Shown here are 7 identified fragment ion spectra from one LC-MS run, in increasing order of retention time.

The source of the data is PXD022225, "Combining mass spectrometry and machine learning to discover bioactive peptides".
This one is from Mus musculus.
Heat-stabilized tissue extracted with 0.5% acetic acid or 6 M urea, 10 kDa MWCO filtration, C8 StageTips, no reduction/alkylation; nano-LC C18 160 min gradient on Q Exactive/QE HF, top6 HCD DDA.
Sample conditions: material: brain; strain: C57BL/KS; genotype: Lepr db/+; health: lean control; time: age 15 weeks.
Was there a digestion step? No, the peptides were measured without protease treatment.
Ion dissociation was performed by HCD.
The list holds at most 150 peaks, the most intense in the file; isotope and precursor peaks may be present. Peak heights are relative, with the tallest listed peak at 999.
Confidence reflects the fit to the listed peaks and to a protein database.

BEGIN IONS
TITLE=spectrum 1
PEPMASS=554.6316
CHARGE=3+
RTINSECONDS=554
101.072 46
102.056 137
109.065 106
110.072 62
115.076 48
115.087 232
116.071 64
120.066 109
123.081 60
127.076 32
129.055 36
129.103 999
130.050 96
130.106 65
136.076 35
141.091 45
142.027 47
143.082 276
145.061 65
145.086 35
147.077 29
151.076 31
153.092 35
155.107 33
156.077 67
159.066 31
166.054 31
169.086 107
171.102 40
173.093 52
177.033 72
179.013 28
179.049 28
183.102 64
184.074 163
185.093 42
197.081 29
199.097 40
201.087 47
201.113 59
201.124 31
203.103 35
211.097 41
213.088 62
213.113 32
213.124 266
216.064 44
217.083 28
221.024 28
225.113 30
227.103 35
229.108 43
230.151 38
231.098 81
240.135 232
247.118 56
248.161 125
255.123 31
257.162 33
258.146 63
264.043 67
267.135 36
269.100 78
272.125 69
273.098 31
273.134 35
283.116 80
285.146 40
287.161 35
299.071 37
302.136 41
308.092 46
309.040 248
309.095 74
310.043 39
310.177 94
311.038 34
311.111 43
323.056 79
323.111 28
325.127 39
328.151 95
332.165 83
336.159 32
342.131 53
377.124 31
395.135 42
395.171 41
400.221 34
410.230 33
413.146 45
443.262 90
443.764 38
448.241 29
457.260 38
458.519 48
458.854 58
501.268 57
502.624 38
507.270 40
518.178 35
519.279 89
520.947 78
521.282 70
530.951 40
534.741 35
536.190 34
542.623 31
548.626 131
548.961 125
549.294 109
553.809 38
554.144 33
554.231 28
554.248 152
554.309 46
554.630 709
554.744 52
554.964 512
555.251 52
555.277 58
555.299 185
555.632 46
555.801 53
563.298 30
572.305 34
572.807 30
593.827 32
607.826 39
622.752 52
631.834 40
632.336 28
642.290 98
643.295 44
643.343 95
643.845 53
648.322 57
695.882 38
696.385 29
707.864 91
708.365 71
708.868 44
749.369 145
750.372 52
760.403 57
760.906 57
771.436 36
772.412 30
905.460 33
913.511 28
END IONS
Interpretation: AAEKTKQGVTEAAEKT [near certain, 99%]
Modifications: none
Mass error: +5.9 ppm
Intensity explained: 41%
Protein: Beta-synuclein (Sncb, Q91ZZ3)
Species: Mus musculus
Measured neutral mass: 1660.873 Da
Residues whose order the peaks leave open: K6-Q7, G8-V9
Assignments:
- imm. Q, 101.07
- y1-H2O, 102.06
- a2, 115.09
- y2-NH3++, 116.07
- y1, 120.07
- b2, 143.08
- y2-H2O, 230.15
- internal GVT-H2O, 240.14
- y2, 248.16
- internal GVT, 258.15
- b3, 272.13
- internal TEA, 302.14
- b4, 400.22
- y4, 448.24
- b9++, 457.26
- b5, 501.27
- y14+++, 507.27
- y5, 519.28
- y15+++, 530.95
- parent-H2O+++, 548.63
- parent-H2O+++ isotope, 548.96
- parent-H2O+++ 2nd isotope, 549.29
- parent+++, 554.63
- parent+++ isotope, 554.96
- parent+++ 2nd isotope, 555.30
- parent+++ 3rd isotope, 555.63
- b11-H2O++, 563.30
- b11++, 572.31
- b11++ isotope, 572.81
- b12++, 607.83
- y12++, 631.83
- y12++ isotope, 632.34
- b13++, 643.34
- b13++ isotope, 643.85
- y6, 648.32
- y13++, 695.88
- y13++ isotope, 696.39
- b14++, 707.86
- b14++ isotope, 708.37
- b14++ 2nd isotope, 708.87
- y7, 749.37
- y7 isotope, 750.37
- y14++, 760.40
- y14++ isotope, 760.91
- y9, 905.46
- b9, 913.51

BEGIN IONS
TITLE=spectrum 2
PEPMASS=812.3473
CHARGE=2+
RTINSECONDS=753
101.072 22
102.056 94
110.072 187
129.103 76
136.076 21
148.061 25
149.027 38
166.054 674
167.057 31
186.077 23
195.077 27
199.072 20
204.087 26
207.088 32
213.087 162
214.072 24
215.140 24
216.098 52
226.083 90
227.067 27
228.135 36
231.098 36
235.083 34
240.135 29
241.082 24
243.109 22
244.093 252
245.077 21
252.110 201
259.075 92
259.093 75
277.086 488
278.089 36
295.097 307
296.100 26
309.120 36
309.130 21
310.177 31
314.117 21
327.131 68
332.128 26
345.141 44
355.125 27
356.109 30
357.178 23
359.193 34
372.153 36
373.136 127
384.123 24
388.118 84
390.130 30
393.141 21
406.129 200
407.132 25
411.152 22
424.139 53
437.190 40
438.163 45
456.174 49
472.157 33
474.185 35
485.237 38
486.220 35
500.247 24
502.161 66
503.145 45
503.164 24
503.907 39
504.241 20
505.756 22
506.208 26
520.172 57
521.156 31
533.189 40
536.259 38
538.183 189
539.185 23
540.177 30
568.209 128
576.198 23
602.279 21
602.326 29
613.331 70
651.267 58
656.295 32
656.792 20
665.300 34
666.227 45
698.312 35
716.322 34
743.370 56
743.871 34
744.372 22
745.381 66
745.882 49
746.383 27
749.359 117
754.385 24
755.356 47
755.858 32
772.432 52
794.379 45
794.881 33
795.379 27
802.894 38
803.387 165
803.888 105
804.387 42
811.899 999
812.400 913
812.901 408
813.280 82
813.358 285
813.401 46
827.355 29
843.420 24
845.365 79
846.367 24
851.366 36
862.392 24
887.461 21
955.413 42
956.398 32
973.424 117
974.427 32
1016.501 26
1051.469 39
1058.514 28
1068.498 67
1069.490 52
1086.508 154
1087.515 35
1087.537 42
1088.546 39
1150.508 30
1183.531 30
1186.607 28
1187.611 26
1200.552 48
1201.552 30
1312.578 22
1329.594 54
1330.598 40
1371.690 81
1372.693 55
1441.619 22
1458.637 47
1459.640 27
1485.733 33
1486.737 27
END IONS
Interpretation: ENTEKNEQINEEM(ox) [near certain, 99%]
Modifications: oxidation on M13
Mass error: +4.3 ppm
Intensity explained: 41%
Protein: Secretogranin-2 (Scg2, Q03517)
Species: Mus musculus
Measured neutral mass: 1622.680 Da
Residues whose order the peaks leave open: E1-N2
Assignments:
- imm. Q, 101.07
- a1, 102.06
- y1, 166.05
- y1 isotope, 167.06
- a2, 216.10
- b2-H2O, 226.08
- b2-NH3, 227.07
- internal IN, 228.14
- y2-CH4SO, 231.10
- internal EE-H2O, 241.08
- b2, 244.09
- internal EE, 259.09
- y2-H2O, 277.09
- y2-H2O isotope, 278.09
- y2, 295.10
- y2 isotope, 296.10
- b3-H2O, 327.13
- b3, 345.14
- internal NEE-H2O, 355.13
- internal INE, 357.18
- internal NEQ, 372.15
- internal NEE, 373.14
- y3-H2O, 406.13
- y3-H2O isotope, 407.13
- y3, 424.14
- b4-H2O, 456.17
- b4, 474.19
- internal NEQI, 485.24
- internal INEE, 486.22
- internal KNEQ, 500.25
- y4-H2O, 520.17
- y4-NH3, 521.16
- y4, 538.18
- y4 isotope, 539.19
- b5, 602.28
- y5, 651.27
- b11-H2O++, 656.30
- b11-H2O++ isotope, 656.79
- b11++, 665.30
- b6-H2O, 698.31
- b6, 716.32
- b7-H2O, 827.36
- b7, 845.37
- b7 isotope, 846.37
- b8-H2O, 955.41
- b8-NH3, 956.40
- b8, 973.42
- b8 isotope, 974.43
- a9, 1058.51
- b9-H2O, 1068.50
- b9, 1086.51
- b9 isotope, 1087.52
- y9, 1150.51
- b10-NH3, 1183.53
- b10, 1200.55
- b10 isotope, 1201.55
- b11-NH3, 1312.58
- b11, 1329.59
- b11 isotope, 1330.60
- b12-NH3, 1441.62
- b12, 1458.64
- b12 isotope, 1459.64
Probable co-eluting peptide: HNGQVAEDAVSRPKD (2+), giving b2 252.11, b3 309.13, y3 359.19, b4 437.19, b5 536.26, y5 602.33, y7 772.43, b8 851.37, y8 887.46, y9 1016.50, y10 1087.54, y11 1186.61, y13 1371.69, y14 1485.73

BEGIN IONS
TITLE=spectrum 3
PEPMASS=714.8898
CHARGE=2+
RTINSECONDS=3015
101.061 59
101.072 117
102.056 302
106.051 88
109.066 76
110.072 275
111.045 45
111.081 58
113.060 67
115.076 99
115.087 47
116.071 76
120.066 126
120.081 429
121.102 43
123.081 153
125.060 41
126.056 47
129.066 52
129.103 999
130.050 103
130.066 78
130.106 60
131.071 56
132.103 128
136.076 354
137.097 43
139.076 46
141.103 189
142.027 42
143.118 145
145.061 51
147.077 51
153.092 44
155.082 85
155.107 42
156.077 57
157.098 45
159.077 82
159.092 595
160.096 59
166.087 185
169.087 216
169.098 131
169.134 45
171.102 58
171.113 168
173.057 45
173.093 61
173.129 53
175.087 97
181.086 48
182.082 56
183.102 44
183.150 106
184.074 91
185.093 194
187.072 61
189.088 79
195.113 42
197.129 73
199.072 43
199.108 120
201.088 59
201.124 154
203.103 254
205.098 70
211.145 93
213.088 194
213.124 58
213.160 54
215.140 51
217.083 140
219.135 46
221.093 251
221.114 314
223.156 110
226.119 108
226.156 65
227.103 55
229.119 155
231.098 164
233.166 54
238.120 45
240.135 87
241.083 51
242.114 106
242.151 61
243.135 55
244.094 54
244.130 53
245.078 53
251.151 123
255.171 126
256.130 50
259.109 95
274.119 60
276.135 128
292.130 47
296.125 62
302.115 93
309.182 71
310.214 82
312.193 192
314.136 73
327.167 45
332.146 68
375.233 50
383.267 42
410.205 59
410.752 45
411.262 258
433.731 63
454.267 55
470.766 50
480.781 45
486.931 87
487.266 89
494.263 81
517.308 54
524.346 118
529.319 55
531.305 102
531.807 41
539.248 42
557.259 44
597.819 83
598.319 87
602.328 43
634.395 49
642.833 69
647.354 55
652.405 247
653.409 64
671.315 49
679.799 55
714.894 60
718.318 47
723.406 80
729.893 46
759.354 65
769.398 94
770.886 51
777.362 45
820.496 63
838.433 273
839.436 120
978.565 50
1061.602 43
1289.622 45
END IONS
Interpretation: TPIVIQPASATETT [near certain, 99%]
Modifications: none
Mass error: +10.0 ppm
Intensity explained: 18%
Protein: DnaJ homolog subfamily C member 5 (Dnajc5, P60904)
Species: Mus musculus
Measured neutral mass: 1427.765 Da
Residues whose order the peaks leave open: T1-P2, P7-A8, S9-A10, T11-E12
Assignments:
- imm. Q, 101.07
- y1-H2O, 102.06
- y1, 120.07
- a2, 171.11
- b2, 199.11
- y2-H2O, 203.10
- y2, 221.11
- b3, 312.19
- y3-H2O, 332.15
- a4, 383.27
- b4, 411.26
- b5, 524.35
- b6-H2O, 634.40
- b6, 652.41
- b6 isotope, 653.41
- y8-H2O, 759.35
- y8, 777.36
- b8, 820.50
- b10, 978.57
- b11-H2O, 1061.60

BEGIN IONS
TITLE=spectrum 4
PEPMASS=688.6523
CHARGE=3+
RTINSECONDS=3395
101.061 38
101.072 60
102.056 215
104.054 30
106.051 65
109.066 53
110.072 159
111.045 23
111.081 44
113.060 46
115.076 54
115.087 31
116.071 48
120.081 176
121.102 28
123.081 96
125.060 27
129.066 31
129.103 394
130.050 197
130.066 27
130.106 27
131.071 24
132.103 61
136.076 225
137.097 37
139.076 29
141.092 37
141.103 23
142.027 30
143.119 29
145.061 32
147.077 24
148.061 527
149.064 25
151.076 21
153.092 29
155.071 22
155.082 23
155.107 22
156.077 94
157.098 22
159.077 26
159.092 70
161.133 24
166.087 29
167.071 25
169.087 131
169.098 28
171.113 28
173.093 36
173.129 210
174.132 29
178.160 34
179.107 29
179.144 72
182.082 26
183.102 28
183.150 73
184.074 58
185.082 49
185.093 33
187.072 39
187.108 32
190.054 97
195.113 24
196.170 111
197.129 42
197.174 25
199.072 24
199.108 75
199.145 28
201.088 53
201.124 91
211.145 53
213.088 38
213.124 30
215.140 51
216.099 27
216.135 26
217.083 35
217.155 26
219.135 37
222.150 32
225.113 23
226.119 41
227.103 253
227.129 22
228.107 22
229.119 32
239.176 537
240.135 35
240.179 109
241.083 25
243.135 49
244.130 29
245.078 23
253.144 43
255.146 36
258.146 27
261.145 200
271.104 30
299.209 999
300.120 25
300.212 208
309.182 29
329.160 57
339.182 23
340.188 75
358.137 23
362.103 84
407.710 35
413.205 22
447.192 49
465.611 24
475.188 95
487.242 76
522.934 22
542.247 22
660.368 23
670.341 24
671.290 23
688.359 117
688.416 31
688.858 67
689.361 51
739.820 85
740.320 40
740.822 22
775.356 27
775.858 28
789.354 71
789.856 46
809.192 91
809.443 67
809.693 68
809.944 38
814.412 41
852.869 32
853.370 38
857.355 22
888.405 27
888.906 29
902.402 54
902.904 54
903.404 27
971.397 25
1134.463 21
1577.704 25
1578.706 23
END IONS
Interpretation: LPSDEEGENYSKEVPEIE [very likely, 90%]
Modifications: none
Mass error: +6.4 ppm
Intensity explained: 22%
Protein: Proenkephalin-A (Penk, P22005)
Species: Mus musculus
Measured neutral mass: 2062.935 Da
Residues whose order the peaks leave open: L1-P2, S3-D4, G7-E8, S11-E13, P15-E16
Assignments:
- imm. E, 102.06
- y1-H2O, 130.05
- imm. Y, 136.08
- y1, 148.06
- y1 isotope, 149.06
- a2, 183.15
- b2, 211.15
- y2-H2O, 243.14
- y2, 261.15
- b4, 413.21
- y4, 487.24
- b5, 542.25
- b6, 671.29
- b13++, 739.82
- b13++ isotope, 740.32
- b13++ 2nd isotope, 740.82
- b14++, 789.35
- b14++ isotope, 789.86
- b8, 857.36
- b16++, 902.40
- b16++ isotope, 902.90
- b16++ 2nd isotope, 903.40
- b9, 971.40
- b10, 1134.46
- b14, 1577.70
- b14 isotope, 1578.71

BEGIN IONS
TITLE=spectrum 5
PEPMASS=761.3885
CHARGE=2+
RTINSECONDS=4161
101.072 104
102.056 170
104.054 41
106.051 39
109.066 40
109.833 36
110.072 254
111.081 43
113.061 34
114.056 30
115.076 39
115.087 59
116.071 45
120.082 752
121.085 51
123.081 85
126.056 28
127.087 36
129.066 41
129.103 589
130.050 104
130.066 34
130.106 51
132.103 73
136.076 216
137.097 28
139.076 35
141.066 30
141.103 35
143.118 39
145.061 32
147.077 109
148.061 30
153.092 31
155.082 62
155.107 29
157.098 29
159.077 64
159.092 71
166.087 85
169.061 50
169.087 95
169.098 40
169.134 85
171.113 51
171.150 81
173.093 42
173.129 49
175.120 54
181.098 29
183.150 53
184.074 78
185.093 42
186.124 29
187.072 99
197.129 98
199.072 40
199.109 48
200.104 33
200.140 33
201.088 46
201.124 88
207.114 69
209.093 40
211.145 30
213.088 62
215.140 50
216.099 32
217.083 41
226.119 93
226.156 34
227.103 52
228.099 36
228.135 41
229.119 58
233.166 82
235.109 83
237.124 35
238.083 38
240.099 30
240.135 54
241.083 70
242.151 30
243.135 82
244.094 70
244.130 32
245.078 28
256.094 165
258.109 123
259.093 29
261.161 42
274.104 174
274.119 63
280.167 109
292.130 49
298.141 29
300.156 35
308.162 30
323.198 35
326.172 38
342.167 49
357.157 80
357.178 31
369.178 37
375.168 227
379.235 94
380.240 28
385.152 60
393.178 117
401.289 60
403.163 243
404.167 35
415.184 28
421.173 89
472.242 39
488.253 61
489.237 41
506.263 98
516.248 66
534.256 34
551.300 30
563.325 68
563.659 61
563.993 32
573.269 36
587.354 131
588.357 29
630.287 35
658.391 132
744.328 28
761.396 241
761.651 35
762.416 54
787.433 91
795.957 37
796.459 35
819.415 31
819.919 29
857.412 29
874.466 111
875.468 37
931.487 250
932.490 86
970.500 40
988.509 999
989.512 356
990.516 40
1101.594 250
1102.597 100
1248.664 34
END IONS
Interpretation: EGSFLGGSEAGERLL [near certain, 99%]
Modifications: none
Mass error: +10.1 ppm
Intensity explained: 51%
Protein: Neurosecretory protein VGF (Vgf, Q0VGU4)
Species: Mus musculus
Measured neutral mass: 1520.762 Da
Residues whose order the peaks leave open: E1-G2, G11-E12, R13-L14
Assignments:
- internal AG-CO, 101.07
- a1, 102.06
- imm. F, 120.08
- imm. F isotope, 121.09
- internal AG, 129.07
- y1, 132.10
- internal LG-CO, 143.12
- internal GS, 145.06
- a2, 159.08
- b2-H2O, 169.06
- internal LG, 171.11
- internal EA-CO, 173.09
- b2, 187.07
- internal SE-H2O, 199.07
- internal EA, 201.09
- internal SF-CO, 207.11
- internal SE, 217.08
- internal LGG, 228.14
- internal FL-CO, 233.17
- internal SF, 235.11
- internal EAG-H2O, 240.10
- b3-H2O, 256.09
- internal EAG, 258.11
- internal FL, 261.16
- b3, 274.10
- internal GSF-H2O, 274.12
- internal GSF, 292.13
- a4, 393.18
- y3, 401.29
- b4-H2O, 403.16
- b4-H2O isotope, 404.17
- b4, 421.17
- a5, 506.26
- b5-H2O, 516.25
- b5, 534.26
- y11++, 551.30
- b6-H2O, 573.27
- y5, 587.35
- y5 isotope, 588.36
- b7-H2O, 630.29
- y6, 658.39
- y7, 787.43
- y8, 874.47
- y8 isotope, 875.47
- y9, 931.49
- y9 isotope, 932.49
- y10-H2O, 970.50
- y10, 988.51
- y10 isotope, 989.51
- y10 2nd isotope, 990.52
- y11, 1101.59
- y11 isotope, 1102.60
- y12, 1248.66

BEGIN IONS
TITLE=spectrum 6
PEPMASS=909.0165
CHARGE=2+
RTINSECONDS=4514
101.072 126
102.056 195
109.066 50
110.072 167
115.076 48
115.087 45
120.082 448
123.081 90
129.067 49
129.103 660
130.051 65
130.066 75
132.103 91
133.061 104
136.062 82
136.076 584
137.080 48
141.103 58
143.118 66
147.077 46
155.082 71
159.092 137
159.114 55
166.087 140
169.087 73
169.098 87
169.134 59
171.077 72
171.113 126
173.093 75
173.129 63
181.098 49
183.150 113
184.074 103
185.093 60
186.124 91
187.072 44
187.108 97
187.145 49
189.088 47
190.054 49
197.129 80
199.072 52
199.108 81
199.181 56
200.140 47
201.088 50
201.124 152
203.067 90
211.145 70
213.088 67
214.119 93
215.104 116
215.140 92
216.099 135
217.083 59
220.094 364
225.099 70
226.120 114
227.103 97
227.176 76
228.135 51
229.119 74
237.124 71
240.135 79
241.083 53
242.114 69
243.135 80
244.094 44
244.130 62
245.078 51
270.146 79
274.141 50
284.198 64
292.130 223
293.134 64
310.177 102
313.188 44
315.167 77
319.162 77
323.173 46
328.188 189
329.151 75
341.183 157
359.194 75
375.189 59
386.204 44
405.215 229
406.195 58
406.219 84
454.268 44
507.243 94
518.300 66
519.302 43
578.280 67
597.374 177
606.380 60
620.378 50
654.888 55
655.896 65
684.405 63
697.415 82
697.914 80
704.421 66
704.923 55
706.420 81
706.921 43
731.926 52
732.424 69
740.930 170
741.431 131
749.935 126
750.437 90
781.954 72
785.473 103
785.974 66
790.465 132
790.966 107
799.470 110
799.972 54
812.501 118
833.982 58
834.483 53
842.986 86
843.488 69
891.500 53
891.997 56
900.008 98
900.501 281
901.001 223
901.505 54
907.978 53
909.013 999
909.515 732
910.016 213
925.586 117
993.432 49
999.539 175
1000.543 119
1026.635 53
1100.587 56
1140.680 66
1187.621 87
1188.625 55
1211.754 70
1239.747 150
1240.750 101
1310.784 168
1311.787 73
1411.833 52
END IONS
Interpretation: (ac)-ATLLRSKLTNVATSVSN [near certain, 99%]
Modifications: acetylation on the N-terminus
Mass error: +7.2 ppm
Intensity explained: 44%
Protein: Vesicular inhibitory amino acid transporter (Slc32a1, O35633)
Species: Mus musculus
Measured neutral mass: 1816.018 Da
Residues whose order the peaks leave open: A1-T2, L4-R5
Assignments:
- y1, 133.06
- a2, 187.11
- y2-NH3, 203.07
- b2, 215.10
- y2, 220.09
- internal SVS, 274.14
- b3-H2O, 310.18
- internal TNV, 315.17
- y3, 319.16
- b3, 328.19
- internal VATS, 359.19
- internal TSVS, 375.19
- internal TNVA, 386.20
- y4, 406.20
- y5, 507.24
- y6, 578.28
- b5, 597.37
- b11++, 620.38
- b12++, 655.90
- b6, 684.41
- b13-H2O++, 697.42
- b13-H2O++ isotope, 697.91
- b13++, 706.42
- b13++ isotope, 706.92
- b14-H2O++, 740.93
- b14-H2O++ isotope, 741.43
- b14++, 749.94
- b14++ isotope, 750.44
- b15-H2O++, 790.47
- b15-H2O++ isotope, 790.97
- b15++, 799.47
- b15++ isotope, 799.97
- b7, 812.50
- b16-H2O++, 833.98
- b16-H2O++ isotope, 834.48
- b16++, 842.99
- b16++ isotope, 843.49
- parent-H2O++, 900.01
- parent-NH3++, 900.50
- parent-NH3++ isotope, 901.00
- parent-NH3++ 2nd isotope, 901.51
- parent++, 909.01
- parent++ isotope, 909.52
- parent++ 2nd isotope, 910.02
- b8, 925.59
- b9, 1026.64
- b10, 1140.68
- a11, 1211.75
- b11, 1239.75
- b11 isotope, 1240.75
- b12, 1310.78
- b12 isotope, 1311.79
- b13, 1411.83

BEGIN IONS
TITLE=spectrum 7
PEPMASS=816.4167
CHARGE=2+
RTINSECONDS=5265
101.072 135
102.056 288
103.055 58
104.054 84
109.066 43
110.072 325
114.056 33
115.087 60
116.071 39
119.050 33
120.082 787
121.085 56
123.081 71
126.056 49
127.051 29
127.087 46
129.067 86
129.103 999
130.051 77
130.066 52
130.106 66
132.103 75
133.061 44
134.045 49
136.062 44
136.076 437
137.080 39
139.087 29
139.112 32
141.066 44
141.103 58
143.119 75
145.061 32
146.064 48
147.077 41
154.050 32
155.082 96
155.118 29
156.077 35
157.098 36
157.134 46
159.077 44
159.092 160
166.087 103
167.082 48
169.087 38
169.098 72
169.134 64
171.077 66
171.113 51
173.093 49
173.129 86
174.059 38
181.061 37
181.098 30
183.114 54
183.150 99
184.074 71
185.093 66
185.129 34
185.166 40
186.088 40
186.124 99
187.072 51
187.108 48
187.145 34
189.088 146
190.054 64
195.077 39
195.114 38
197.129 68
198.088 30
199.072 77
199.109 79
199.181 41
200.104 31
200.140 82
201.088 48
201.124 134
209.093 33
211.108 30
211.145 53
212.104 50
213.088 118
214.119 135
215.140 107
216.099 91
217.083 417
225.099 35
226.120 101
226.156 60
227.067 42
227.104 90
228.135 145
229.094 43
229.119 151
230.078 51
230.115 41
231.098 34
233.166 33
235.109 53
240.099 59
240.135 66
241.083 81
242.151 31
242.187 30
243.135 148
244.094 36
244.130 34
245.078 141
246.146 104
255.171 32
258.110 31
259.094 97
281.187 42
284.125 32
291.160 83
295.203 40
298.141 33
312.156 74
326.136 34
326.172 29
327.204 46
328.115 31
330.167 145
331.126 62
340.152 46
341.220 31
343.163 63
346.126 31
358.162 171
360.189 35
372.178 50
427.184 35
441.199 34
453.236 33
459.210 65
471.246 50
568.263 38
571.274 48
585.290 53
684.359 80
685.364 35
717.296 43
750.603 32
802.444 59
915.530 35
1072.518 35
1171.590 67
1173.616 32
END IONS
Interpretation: SELEEELKNVTNNL [very likely, 90%]
Modifications: none
Mass error: +8.5 ppm
Intensity explained: 18%
Protein: Tropomyosin alpha-3 chain (Tpm3, P21107)
Species: Mus musculus
Measured neutral mass: 1630.819 Da
Residues whose order the peaks leave open: S1-E2, K8-N9
Assignments:
- imm. E, 102.06
- y1, 132.10
- a2, 189.09
- b2-H2O, 199.07
- b2, 217.08
- y2-H2O, 228.14
- y2-NH3, 229.12
- y2, 246.15
- b3-H2O, 312.16
- b3, 330.17
- y3-NH3, 343.16
- y3, 360.19
- b4-H2O, 441.20
- b4, 459.21
- b6, 717.30
- y7, 802.44
- y8, 915.53
- b9, 1072.52
- b10, 1171.59
- y10, 1173.62